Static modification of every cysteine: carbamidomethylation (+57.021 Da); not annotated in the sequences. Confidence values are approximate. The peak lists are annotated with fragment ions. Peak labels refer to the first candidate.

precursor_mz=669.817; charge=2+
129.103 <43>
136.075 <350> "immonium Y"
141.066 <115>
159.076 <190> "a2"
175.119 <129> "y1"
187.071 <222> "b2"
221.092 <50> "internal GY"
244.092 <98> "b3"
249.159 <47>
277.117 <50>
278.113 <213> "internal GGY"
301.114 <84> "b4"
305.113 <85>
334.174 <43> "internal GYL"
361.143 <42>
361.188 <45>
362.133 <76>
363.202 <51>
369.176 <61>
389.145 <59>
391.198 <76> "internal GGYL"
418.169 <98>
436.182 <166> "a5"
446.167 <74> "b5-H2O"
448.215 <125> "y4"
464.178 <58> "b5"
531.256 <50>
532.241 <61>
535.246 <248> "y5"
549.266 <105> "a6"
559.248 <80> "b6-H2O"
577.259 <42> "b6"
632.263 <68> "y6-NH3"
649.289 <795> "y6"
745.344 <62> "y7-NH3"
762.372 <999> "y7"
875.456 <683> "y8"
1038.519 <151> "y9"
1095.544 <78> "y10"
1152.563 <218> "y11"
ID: GEGGYLLNSSGER (confident, 99%)
Mods: none
Molecular formula: C55H87N17O22
Explained intensity: 86%
Cleavages seen: 9 of 12
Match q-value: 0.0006
From protein: Succinate dehydrogenase [ubiquinone] flavoprotein subunit, mitochondrial (sdhA, Q9U3X4)
Location: 291-303
Measured neutral mass: 1337.619 Da
Order taken from the database: G1-E2, S10-E12

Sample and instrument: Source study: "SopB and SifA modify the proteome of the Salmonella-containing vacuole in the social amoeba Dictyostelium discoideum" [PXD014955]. The study covers Dictyostelium discoideum and Salmonella enterica subsp. enterica serovar Typhimurium str. 14028S. Sample details: fraction: gel slice 4. Proteins were cut into peptides with trypsin. These are HCD spectra acquired on Q Exactive.